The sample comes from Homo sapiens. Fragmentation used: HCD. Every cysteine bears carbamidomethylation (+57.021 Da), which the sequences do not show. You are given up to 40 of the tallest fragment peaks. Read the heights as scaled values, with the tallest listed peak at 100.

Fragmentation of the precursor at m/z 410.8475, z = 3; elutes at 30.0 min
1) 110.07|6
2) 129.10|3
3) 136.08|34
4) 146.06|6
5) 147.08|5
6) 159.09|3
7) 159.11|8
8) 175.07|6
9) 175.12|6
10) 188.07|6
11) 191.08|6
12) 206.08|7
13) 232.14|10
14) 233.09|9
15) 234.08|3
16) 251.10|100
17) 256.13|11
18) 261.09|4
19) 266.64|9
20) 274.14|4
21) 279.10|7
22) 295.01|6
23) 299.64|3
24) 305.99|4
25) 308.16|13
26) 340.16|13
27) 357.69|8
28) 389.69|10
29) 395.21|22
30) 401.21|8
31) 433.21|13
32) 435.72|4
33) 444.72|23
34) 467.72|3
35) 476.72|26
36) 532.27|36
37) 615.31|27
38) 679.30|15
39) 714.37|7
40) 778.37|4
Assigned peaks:
m/z 175.12: y1
m/z 232.14: y2
m/z 395.21: y3
m/z 532.27: y4
m/z 266.64: y4^2
m/z 679.30: y5
m/z 340.16: y5^2
m/z 778.37: y6
m/z 389.69: y6^2
m/z 433.21: y7^2
m/z 476.72: y8^2
m/z 279.10: b2
m/z 615.31: y5-CH4SO
m/z 308.16: y5-CH4SO^2
m/z 714.37: y6-CH4SO
m/z 357.69: y6-CH4SO^2
m/z 401.21: y7-CH4SO^2
m/z 444.72: y8-CH4SO^2
m/z 467.72: y8-H2O^2
m/z 261.09: b2-H2O
m/z 251.10: a2
m/z 147.08: internal SS-CO
m/z 175.07: internal SS
m/z 256.13: internal SSV-H2O
m/z 274.14: internal SSV
m/z 110.07: imm. H
m/z 136.08: imm. Y
Candidate peptides:
- DYSSVM[+15.9949]HYGR, probability 0.99
Elemental formula: C52H75N15O18S
Calculated mass: 1229.5135 Da
Error: +5.8 ppm
Explained intensity: 86%
Cleavages seen: 8 of 9
Protein match: Astacin-like metalloendopeptidase (ASTL, Q6HA08)
Organism: Homo sapiens